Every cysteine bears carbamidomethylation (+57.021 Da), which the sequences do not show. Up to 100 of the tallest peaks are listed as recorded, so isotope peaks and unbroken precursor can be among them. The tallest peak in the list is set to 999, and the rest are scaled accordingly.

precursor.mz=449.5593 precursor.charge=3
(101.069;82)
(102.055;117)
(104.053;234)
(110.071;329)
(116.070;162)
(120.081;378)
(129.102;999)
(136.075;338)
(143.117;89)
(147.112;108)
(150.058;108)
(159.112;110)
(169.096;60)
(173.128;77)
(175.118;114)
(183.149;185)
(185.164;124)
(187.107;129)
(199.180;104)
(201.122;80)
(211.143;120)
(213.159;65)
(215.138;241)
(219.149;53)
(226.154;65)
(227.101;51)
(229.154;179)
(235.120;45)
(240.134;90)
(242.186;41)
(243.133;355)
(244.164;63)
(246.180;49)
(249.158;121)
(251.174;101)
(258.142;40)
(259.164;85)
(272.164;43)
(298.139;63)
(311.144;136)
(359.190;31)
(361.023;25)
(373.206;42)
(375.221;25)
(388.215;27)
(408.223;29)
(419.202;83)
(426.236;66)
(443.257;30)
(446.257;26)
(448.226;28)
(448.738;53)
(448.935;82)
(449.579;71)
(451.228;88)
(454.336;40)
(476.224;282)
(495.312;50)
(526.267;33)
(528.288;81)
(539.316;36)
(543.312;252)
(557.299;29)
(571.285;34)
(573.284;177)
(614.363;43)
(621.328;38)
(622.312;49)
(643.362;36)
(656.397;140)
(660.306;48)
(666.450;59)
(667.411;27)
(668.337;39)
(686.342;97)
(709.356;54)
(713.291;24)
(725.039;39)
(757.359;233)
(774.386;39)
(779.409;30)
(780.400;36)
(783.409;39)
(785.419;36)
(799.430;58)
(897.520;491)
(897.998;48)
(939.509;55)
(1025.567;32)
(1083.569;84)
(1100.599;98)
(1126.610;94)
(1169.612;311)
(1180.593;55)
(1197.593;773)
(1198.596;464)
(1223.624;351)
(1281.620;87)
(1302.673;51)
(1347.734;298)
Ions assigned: y1 150.058, y7 774.386, b3 419.202, b4 476.224, b5 573.284, b7 783.409, b8 939.509, b10 1083.569, b11 1197.593, y6-NH3 660.306, y7-NH3 757.359, b11-NH3 1180.593, a4 448.226, a11 1169.612, Imm-M 104.053, Imm-F 120.081, b11 isotope 1198.596
Hits:
- FRDGPPLRGSNM (0.99)
Mods: none; Chemical formula: C57H91N19O17S; Calculated monoisotopic mass: 1345.6561 Da; Error: -0.0 ppm; Explained intensity: 28%; Cleavages seen: 7 of 11

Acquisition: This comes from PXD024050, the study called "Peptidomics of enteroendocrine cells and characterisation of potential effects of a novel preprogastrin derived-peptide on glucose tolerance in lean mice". The sample material stems from Mus musculus. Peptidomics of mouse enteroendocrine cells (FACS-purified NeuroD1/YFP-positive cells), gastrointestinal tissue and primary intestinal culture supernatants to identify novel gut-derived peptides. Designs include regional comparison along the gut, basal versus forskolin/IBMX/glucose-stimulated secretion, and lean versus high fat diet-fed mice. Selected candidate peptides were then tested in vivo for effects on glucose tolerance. Digestion: none; peptides measured without protease treatment. Note that the instrument was Q Exactive.